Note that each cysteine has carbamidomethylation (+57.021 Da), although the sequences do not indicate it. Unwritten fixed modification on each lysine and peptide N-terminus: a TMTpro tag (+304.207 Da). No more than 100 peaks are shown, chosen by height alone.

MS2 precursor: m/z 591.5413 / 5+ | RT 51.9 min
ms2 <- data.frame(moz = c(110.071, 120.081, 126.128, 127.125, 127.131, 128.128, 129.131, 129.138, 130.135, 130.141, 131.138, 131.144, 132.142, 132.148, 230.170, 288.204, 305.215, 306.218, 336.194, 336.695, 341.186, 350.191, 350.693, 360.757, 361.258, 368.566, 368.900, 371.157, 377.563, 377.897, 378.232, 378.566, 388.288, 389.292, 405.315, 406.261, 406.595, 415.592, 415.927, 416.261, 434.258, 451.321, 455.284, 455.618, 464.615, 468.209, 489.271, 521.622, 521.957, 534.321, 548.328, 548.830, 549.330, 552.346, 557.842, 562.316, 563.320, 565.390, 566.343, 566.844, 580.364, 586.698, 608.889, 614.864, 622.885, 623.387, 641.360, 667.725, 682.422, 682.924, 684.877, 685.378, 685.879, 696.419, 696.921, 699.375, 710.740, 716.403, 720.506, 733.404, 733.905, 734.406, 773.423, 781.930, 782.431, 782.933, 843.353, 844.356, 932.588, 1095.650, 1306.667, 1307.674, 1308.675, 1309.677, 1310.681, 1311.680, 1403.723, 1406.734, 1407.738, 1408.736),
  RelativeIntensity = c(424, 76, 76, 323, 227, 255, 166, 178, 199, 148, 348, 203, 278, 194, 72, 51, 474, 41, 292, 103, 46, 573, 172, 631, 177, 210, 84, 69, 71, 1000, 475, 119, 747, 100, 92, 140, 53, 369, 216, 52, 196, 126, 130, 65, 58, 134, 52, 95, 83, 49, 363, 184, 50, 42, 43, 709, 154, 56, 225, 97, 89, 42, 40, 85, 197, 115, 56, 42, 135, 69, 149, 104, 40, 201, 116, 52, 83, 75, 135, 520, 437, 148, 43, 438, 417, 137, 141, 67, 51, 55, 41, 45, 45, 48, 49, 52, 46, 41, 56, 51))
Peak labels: 451.321 -> y(1) +K; 720.506 -> y(3) +LR; 360.757 -> y(3)++; 932.588 -> y(5) +PD; 1095.650 -> y(6) +Y; 548.328 -> y(6)++; 641.360 -> y(8)++ +AD; 684.877 -> y(9)++ +S; 733.404 -> y(10)++ +P; 489.271 -> y(10)+++; 781.930 -> y(11)++ +P; 521.622 -> y(11)+++; 434.258 -> b(1) +E; 562.316 -> b(2) +Q; 699.375 -> b(3) +H; 350.191 -> b(3)++; 566.343 -> b(4)++ +K; 377.897 -> b(4)+++; 622.885 -> b(5)++ +L; 415.592 -> b(5)+++; 696.419 -> b(6)++ +F; 464.615 -> b(6)+++; 773.423 -> y(11)-NH3++; 341.186 -> b(3)-H2O++; 406.261 -> a(1); 534.321 -> a(2); 371.157 -> int(PSAD); 468.209 -> int(PPSAD); 110.071 -> immonium H; 120.081 -> immonium F; 305.215 -> whole tag; 126.128 -> tag reporter; 127.125 -> tag reporter; 127.131 -> tag reporter; 128.128 -> tag reporter; 129.131 -> tag reporter; 129.138 -> tag reporter; 130.135 -> tag reporter; 130.141 -> tag reporter; 131.138 -> tag reporter; 131.144 -> tag reporter; 132.142 -> tag reporter; 132.148 -> tag reporter; 306.218 -> whole tag 13C; 350.693 -> b(3)++ 13C; 361.258 -> y(3)++ 13C; 378.232 -> b(4)+++ 13C; 378.566 -> b(4)+++ 13C2; 415.927 -> b(5)+++ 13C; 416.261 -> b(5)+++ 13C2; 521.957 -> y(11)+++ 13C; 548.830 -> y(6)++ 13C; 549.330 -> y(6)++ 13C2; 563.320 -> b(2) 13C; 566.844 -> b(4)++ 13C; 623.387 -> b(5)++ 13C; 685.378 -> y(9)++ 13C; 685.879 -> y(9)++ 13C2; 696.921 -> b(6)++ 13C; 733.905 -> y(10)++ 13C; 734.406 -> y(10)++ 13C2; 782.431 -> y(11)++ 13C; 782.933 -> y(11)++ 13C2
Candidate: EQHKLFPPSADYPDLRK (confidence 0.99)
Molecular formula: C117[13C]21H216N28[15N]6O36 | Monoisotopic mass: 2952.6643 Da | Precursor mass error: +2.0 ppm | Intensity explained: 79% | Cleavages seen: 13 of 16 | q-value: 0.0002

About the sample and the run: The origin of the sample is Mus musculus. The sample: material: heart. Digestion of the proteins employed trypsin. Instrument and fragmentation method: Orbitrap Fusion Lumos, HCD.